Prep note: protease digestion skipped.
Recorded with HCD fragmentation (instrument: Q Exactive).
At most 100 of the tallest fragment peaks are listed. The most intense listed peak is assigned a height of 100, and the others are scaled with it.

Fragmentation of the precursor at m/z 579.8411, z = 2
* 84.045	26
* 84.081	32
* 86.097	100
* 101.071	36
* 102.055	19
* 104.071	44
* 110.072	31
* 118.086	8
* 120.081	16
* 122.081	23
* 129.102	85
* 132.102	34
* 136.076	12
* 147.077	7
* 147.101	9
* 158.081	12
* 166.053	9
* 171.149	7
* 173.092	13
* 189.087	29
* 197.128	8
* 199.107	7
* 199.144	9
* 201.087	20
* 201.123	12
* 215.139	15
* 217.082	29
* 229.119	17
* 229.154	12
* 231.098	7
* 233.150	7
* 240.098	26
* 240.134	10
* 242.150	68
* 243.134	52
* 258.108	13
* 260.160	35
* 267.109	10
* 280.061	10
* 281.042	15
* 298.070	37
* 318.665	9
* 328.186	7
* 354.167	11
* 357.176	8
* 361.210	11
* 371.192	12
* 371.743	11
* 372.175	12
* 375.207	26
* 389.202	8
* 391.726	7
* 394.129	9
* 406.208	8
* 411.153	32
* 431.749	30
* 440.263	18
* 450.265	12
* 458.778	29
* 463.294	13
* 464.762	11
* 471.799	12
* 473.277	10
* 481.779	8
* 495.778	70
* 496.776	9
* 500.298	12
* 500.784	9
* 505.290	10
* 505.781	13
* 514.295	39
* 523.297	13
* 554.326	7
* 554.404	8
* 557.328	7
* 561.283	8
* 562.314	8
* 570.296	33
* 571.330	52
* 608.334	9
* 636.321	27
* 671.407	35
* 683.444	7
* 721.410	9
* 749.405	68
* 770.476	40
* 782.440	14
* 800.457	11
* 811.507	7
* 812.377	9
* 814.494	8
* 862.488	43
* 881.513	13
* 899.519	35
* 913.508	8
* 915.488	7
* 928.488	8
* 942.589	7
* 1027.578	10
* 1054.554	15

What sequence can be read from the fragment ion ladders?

For the precursor at m/z 579.8411 in charge state 2+, the neutral mass is 1157.668 Da.

y series, reading in from the C-terminus, initial value water plus a proton (19.018):
y1 132.102: +113.084 = L/I
y2 260.160: +128.058 = Q
y3 389.202: +129.042 = E
y? 942.589: +553.387 = a gap (residues unknown)
Whole peptide (MH+) minus the last y ion: 216.09 = possibly C + L/I, or D + T, or E + S (order not shown)

b series, reading in from the N-terminus, initial value a proton (1.007):
b2 217.082: +216.075 = possibly C + L/I, or D + T, or E + S (order not shown)
b4 473.277: +256.195 = a mass that would fit K + K
b6 671.407: +198.130 = a mass that would fit V + V
b7 770.476: +99.069 = V
b8 899.519: +129.043 = E
b9 1027.578: +128.059 = Q
Whole peptide (MH+, less water) minus the last b ion: 113.09 = L/I

Sequence with mass gaps: (216.075 Da)(256.195 Da)(198.130 Da)VEQL. L stands for leucine or isoleucine, which have the same mass.

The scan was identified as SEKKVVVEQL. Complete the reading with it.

216.075 = SE (calculated 216.075)
256.195 = KK (calculated 256.190)
198.130 = VV (calculated 198.137)
The whole peptide comes to 1157.666 Da, against 1157.668 measured.

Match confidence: firm
Assigned peaks:
imm E-H2O	84.05
imm K-NH3	84.08
imm L/I	86.10
imm Q	101.07
imm E	102.06
y1	132.10
a2	189.09
b2	217.08
y2-H2O	242.15
y2-NH3	243.13
y2	260.16
int(VVE)	328.19
int(VEQ)	357.18
y3-H2O	371.19
y3-NH3	372.18
y3	389.20
b8(2+)	450.27
y8-NH3(2+)	463.29
y8(2+)	471.80
b4	473.28
b9-H2O(2+)	505.29
b9-NH3(2+)	505.78
b9(2+)	514.30
b5-H2O	554.33
p-NH3(2+)	571.33
b6	671.41
b7	770.48
b8-H2O	881.51
b8	899.52
y8	942.59
b9	1027.58